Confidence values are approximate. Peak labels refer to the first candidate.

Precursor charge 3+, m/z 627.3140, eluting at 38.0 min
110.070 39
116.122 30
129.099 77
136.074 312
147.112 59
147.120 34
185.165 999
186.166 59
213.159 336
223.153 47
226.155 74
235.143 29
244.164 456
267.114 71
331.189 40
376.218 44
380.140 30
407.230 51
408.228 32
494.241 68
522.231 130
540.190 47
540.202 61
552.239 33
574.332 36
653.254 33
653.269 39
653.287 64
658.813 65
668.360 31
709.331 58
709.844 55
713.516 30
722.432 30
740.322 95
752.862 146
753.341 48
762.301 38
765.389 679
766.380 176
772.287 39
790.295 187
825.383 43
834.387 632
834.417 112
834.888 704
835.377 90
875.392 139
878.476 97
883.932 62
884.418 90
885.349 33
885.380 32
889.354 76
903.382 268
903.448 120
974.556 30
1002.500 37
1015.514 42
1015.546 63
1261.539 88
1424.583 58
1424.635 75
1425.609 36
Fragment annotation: 147.112 is y1 +K; 244.164 is y2 +P; 407.230 is y3 +Y; 668.360 is y6 +GGF; 765.389 is y7 +P; 878.476 is y8 +I; 1015.546 is y9 +H; 658.813 is y12^2 +GDE; 709.331 is y13^2 +T; 752.862 is y14^2 +S; 834.387 is y15^2 +Y; 883.932 is y16^2 +V; 213.159 is b2 +IV; 376.218 is b3 +Y; 129.099 is y1-H2O; 226.155 is y2-H2O; 825.383 is y15-H2O^2; 875.392 is y16-NH3^2; 185.165 is a2; 522.231 is internal PGGFY; 110.070 is immonium H; 136.074 is immonium Y; 186.166 is a2 13C; 709.844 is y13^2 13C; 766.380 is y7 13C; 834.888 is y15^2 13C; 835.377 is y15^2 13C2; 884.418 is y16^2 13C
Sequence: IVYSTGDEHIPGGFYPK, probability 99%
Modified residues: none
Chemical formula: C88H126N20O26
Theoretical neutral mass: 1878.9152 Da
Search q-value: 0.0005
Stretches of unproven order: G6-E8, G12-F14

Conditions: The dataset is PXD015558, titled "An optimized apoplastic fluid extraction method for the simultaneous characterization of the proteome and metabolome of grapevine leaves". The sample comes from Vitis vinifera. Experimental condition: material: leaf apoplastic fluid; extract: apoplastic proteins, methanol/ammonium acetate precipitated, in-gel trypsin digest. The digest was prepared with trypsin. The mass spectrometer used for acquisition was TripleTOF 6600.